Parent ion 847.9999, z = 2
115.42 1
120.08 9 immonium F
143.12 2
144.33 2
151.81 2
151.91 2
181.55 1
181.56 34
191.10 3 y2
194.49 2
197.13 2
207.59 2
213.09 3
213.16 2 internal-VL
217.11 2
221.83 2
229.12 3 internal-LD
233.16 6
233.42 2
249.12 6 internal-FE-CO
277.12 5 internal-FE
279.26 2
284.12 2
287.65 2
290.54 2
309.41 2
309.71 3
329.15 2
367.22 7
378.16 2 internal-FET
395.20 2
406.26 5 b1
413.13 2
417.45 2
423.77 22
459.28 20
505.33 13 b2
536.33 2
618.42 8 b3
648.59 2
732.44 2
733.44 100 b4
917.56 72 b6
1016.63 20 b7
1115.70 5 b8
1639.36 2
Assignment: (+304.21)-TVLDLAVVLFETA [very strong, 99%]
Modifications: a TMTpro tag on the N-terminus
Molecular formula: C73[13C]7H132N14[15N]2O23
Explained intensity: 64%
Bond coverage: 8 of 12
Organism: Homo sapiens
Peptide ends: one end was not made by the enzyme

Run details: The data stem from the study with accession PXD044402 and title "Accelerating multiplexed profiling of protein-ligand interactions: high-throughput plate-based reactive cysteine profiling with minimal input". This sample is of Homo sapiens origin. Experimental condition: strain: HEK293T; material: cell lysate; extract: DBIA-labelled cysteine peptides, streptavidin enrichment. Digestion protease: trypsin. These are HCD spectra acquired on Orbitrap Eclipse.